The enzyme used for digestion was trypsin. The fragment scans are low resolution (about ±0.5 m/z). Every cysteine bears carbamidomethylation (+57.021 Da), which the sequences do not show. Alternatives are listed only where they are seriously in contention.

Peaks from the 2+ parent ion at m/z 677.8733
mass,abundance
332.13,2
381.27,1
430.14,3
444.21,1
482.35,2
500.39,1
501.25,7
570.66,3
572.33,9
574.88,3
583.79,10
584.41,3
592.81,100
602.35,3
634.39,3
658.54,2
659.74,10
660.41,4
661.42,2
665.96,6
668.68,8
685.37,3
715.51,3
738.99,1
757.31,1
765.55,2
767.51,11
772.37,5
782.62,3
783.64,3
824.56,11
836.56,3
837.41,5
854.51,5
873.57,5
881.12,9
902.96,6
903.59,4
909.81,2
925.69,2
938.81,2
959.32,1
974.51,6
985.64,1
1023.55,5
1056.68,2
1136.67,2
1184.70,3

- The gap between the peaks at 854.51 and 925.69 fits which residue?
  Difference 71.18, in line with alanine (A) (residue mass 71.04).

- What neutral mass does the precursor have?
  1353.732 Da. Working: subtract the proton mass 1.00728 from the m/z, then multiply by 2.

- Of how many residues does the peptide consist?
  It contains 13 residues.

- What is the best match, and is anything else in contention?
  GIPLTTSIAAMNR(+10)
Posterior probability: 0.99

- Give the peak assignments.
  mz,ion
430.14,y3
501.25,y4
572.33,y5
685.37,y6
772.37,y7
873.57,y8
974.51,y9
1184.70,y11
592.81,y11(2+)
381.27,b4
482.35,b5
854.51,b9
925.69,b10
1056.68,b11
583.79,y11-H2O(2+)
765.55,b8-H2O
836.56,b9-H2O

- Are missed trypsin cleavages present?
  No missed sites.

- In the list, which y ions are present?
  y3, y4, y5, y6, y7, y8, y9 and y11.

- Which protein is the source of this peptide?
  succinate dehydrogenase (sdhB, A0A0H3KFW0), residues 241 to 253.

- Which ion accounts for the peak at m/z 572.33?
  It is y5 at m/z 572.33: the last 5 residues (AAMNR), charge 1+.